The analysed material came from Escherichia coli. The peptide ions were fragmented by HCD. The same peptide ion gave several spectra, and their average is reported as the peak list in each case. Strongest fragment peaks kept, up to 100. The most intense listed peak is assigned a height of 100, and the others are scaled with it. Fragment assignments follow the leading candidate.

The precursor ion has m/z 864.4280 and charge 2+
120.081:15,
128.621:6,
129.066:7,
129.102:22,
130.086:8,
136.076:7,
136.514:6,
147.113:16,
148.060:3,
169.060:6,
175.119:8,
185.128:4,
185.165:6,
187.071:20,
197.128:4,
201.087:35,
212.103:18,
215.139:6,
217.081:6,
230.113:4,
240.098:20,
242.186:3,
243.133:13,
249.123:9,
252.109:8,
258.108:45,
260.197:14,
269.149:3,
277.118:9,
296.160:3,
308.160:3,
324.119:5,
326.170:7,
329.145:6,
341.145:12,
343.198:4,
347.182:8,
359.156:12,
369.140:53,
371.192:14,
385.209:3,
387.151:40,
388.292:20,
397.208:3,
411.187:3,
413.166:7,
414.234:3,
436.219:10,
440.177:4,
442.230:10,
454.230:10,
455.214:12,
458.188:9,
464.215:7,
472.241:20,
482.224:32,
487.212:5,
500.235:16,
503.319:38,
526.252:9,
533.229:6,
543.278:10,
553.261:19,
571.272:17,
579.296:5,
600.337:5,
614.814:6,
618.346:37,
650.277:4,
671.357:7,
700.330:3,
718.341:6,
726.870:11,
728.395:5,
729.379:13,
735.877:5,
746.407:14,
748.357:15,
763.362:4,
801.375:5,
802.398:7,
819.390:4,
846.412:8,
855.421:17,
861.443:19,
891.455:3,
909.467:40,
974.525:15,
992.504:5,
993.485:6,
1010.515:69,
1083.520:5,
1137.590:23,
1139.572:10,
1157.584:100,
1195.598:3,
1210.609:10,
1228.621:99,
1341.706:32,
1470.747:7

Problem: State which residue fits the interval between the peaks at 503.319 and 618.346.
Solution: The step is 115.027; asparagine (N) with deamidation has residue mass 115.027 and matches it.

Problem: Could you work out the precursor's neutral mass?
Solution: Neutral mass = 2 × (m/z − 1.00728) = 1726.841 Da.

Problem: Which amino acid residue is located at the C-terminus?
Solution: Residue: lysine (K).

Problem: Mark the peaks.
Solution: {"y1 +K": 147.11, "y2 +L": 260.20, "y3 +K": 388.29, "y4 +D": 503.32, "y5 +N(+0.98)": 618.35, "y6 +Q": 746.41, "y7 +Y": 909.47, "y8 +T": 1010.52, "y9 +F": 1157.58, "y9^2+": 579.30, "y10 +A": 1228.62, "y10^2+": 614.81, "y11 +L": 1341.71, "y11^2+": 671.36, "y12 +E": 1470.75, "y12^2+": 735.88, "b2 +EG": 187.07, "b3 +A": 258.11, "b4 +E": 387.15, "b5 +L": 500.24, "b6 +A": 571.27, "b7 +F": 718.34, "b8 +T": 819.39, "y1-H2O": 129.10, "y1-NH3": 130.09, "y2-H2O": 242.19, "y5-H2O": 600.34, "y6-H2O": 728.40, "y6-NH3": 729.38, "y7-H2O": 891.46, "y8-H2O": 992.50, "y8-NH3": 993.49, "y9-H2O": 1139.57, "y10-H2O": 1210.61, "y12-H2O^2+": 726.87, "b2-H2O": 169.06, "b3-H2O": 240.10, "b4-H2O": 369.14, "b5-H2O": 482.22, "b6-H2O": 553.26, "b7-H2O": 700.33, "b8-H2O": 801.38, "a3": 230.11, "a4": 359.16, "a5": 472.24, "a6": 543.28, "parent-H2O^2+": 855.42, "int GA": 129.07, "int LA": 185.13, "int AE": 201.09, "int EL-CO": 215.14, "int EL": 243.13, "int FT": 249.12, "int GAEL": 371.19, "int AELA": 385.21, "int QN(+0.98)DK": 487.21, "immonium F": 120.08, "immonium Y": 136.08}

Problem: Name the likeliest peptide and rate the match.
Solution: EGAELAFTYQN(+0.98)DKLK, 0.99

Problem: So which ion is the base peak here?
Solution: mz=1157.584; ion=y9; description=the last 9 residues (FTYQNDKLK), charge 1+